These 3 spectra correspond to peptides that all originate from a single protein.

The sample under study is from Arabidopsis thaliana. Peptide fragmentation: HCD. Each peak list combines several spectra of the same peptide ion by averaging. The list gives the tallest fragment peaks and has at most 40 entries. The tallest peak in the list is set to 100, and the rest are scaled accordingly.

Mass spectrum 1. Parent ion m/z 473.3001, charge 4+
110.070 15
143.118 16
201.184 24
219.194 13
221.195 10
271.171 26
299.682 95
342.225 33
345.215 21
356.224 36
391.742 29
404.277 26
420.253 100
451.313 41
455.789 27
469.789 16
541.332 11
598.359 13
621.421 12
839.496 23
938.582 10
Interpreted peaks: 420.253: b6++, 299.682: b3++, 451.313: y1, 356.224: b4++, 391.742: b5++, 271.171: b2++, 404.277: b1, 839.496: b6, 469.789: b7++, 110.070: imm. H, 598.359: b3, 621.421: y3, 541.332: b2, 938.582: b7
Suggested sequence: (itraq8)-VHGLAGVFALGLK(itraq8) (prob. 99%)

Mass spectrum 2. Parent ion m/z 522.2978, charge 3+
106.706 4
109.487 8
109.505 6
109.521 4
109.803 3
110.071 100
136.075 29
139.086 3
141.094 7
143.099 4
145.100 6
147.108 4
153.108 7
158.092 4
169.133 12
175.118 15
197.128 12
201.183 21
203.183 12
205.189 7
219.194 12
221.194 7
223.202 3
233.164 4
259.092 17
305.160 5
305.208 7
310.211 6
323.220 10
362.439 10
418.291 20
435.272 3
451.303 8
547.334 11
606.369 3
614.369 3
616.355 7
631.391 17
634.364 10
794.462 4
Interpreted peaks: 110.071: imm. H, 136.075: imm. Y, 418.291: b1, 631.391: y5, 175.118: y1, 169.133: internal-PV-CO, 197.128: internal-PV, 547.334: b2, 634.364: b3, 616.355: b3-H2O, 305.208: cleaved tag, 310.211: internal-PVL, 305.160: y2-NH3, 158.092: y1-NH3, 794.462: y6, 435.272: y3, 606.369: a3, 614.369: y5-NH3
Suggested sequence: (itraq8)-LESHYPVLFR (prob. 99%)

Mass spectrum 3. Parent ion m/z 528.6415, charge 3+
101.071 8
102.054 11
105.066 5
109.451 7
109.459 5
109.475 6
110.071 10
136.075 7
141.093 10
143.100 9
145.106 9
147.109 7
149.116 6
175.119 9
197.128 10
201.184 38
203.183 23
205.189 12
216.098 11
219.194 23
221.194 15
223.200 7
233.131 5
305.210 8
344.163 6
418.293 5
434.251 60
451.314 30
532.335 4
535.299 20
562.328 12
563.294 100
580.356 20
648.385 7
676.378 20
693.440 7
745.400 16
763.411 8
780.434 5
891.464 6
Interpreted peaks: 563.294: b2, 434.251: b1, 451.314: y1, 535.299: a2, 580.356: y2, 676.378: b3, 745.400: b4-H2O, 102.054: imm. E, 216.098: internal-SQ, 101.071: imm. Q, 305.210: cleaved tag, 763.411: b4, 693.440: y3, 648.385: a3, 891.464: b5
Suggested sequence: (itraq8)-EEISQIEK(itraq8) (prob. 99%)

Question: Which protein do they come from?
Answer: Glycine dehydrogenase (decarboxylating) 2, mitochondrial (GLDP2, O80988).

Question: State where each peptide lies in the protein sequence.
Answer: VHGLAGVFALGLK (437-449), LESHYPVLFR (873-882), EEISQIEK (957-964).

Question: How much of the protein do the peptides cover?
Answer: 31 of 1044 residues, which is 3%.